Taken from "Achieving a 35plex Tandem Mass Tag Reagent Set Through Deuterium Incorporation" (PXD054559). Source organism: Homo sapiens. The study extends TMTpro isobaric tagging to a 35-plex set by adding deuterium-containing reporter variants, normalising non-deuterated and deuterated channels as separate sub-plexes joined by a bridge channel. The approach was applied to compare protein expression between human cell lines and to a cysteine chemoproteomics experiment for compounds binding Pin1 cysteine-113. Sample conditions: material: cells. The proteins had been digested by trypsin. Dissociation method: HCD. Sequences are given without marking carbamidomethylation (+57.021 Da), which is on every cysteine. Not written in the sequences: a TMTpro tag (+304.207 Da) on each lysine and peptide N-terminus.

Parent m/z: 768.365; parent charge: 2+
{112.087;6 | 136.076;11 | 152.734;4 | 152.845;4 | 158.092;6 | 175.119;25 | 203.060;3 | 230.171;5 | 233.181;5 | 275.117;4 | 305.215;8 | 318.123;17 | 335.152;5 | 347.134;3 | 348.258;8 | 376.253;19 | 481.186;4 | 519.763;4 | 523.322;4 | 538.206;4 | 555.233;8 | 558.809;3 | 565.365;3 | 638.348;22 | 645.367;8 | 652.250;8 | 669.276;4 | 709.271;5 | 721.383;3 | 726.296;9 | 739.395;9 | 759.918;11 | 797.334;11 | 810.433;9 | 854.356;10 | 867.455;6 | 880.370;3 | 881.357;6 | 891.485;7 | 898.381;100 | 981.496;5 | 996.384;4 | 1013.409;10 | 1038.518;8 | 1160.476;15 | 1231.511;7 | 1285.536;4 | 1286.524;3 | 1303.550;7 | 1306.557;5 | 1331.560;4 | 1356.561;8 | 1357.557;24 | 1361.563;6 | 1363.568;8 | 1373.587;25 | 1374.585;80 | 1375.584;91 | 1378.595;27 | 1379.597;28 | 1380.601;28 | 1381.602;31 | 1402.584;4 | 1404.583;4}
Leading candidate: AFDTAGNGYCR, probability 0.99
Formula: C59[13C]7H99N17[15N]2O21S | Calculated monoisotopic mass: 1534.7159 Da | Share of listed intensity explained: 44% | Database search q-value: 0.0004 | Measured neutral mass: 1534.715 Da | Order not fixed by the main ion series: none
Fragment assignments: 112.09 (R-NH3 immonium), 136.08 (Y immonium), 158.09 (y1-NH3), 175.12 (y1), 305.22 (tag ion), 318.12 (y2-NH3), 335.15 (y2), 348.26 (a1), 376.25 (b1), 481.19 (y3-NH3), 523.32 (b2), 538.21 (y4-NH3), 555.23 (y4), 638.35 (b3), 652.25 (y5-NH3), 669.28 (y5), 709.27 (y6-NH3), 721.38 (b4-H2O), 726.30 (y6), 739.40 (b4), 797.33 (y7), 810.43 (b5), 867.46 (b6), 880.37 (y8-H2O), 881.36 (y8-NH3), 898.38 (y8), 981.50 (b7), 996.38 (y9-NH3), 1013.41 (y9), 1038.52 (b8), 1160.48 (y10)